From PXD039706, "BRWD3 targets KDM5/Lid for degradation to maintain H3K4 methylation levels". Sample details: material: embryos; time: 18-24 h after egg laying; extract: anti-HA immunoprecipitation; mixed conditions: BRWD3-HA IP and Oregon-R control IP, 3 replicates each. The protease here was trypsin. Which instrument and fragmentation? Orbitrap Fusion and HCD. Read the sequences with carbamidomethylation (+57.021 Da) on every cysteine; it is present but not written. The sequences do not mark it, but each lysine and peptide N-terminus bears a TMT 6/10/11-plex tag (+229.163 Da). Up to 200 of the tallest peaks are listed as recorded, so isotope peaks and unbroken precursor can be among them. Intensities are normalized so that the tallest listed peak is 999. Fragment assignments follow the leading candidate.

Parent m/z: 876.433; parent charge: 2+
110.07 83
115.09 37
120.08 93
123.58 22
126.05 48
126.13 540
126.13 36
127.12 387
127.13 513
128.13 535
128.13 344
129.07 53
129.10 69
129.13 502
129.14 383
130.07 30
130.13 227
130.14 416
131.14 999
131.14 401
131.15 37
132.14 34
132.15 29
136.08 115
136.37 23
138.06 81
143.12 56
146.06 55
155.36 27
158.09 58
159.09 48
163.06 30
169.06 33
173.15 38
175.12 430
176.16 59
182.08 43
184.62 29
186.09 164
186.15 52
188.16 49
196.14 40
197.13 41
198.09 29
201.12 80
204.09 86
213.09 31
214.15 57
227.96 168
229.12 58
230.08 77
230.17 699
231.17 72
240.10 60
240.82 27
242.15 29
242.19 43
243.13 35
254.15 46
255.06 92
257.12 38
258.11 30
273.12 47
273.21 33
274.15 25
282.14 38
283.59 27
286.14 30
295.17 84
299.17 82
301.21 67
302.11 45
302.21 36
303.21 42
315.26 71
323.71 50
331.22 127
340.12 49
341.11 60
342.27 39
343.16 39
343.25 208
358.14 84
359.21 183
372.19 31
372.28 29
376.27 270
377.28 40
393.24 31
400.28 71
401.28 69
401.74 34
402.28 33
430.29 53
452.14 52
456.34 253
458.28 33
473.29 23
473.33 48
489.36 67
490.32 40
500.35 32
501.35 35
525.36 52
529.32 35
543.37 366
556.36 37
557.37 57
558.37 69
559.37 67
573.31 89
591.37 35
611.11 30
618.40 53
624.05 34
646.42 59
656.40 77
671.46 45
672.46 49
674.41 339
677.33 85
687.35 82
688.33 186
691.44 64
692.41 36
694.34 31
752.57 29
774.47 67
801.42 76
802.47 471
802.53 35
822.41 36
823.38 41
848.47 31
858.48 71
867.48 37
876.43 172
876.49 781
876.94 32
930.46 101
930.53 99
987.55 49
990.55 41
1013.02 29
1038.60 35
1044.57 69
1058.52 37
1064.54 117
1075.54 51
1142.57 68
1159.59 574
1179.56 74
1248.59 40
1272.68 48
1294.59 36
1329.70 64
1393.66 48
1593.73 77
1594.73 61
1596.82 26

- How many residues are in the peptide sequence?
  Number of residues: 12.

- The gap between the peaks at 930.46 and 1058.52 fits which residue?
  The observed gap, 128.06, agrees with the residue mass of glutamine (Q), 128.06.

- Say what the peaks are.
  y1 +R 175.12
y6 822.41
y8 +LE 1064.54
y9 +D 1179.56
y10 +D 1294.59
y11 +V 1393.66
b1 +E 359.21
b2 +V 458.28
b3 +D 573.31
b4 +D 688.33
b5 +L 801.42
b6 +E 930.46
b7 +Q 1058.52
b8 +W(+3.99) 1248.59
y1-NH3 158.09
y2-NH3 273.12
y5-NH3 677.33
a1 331.22
a2 430.29
prec 2+ 876.43
immonium W 159.09
intact tag 230.17
reporter ion 126.13
reporter ion 126.13
reporter ion 127.12
reporter ion 127.13
reporter ion 128.13
reporter ion 128.13
reporter ion 129.13
reporter ion 129.14
reporter ion 130.13
reporter ion 130.14
reporter ion 131.14
reporter ion 131.14
reporter ion 131.15
reporter ion 13C 132.14
reporter ion 13C 132.15
intact tag 13C 231.17
prec 2+ 13C 876.94

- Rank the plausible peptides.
  EVDDLEQW(+3.99)ITDR (strong)

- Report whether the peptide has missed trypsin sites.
  No, none.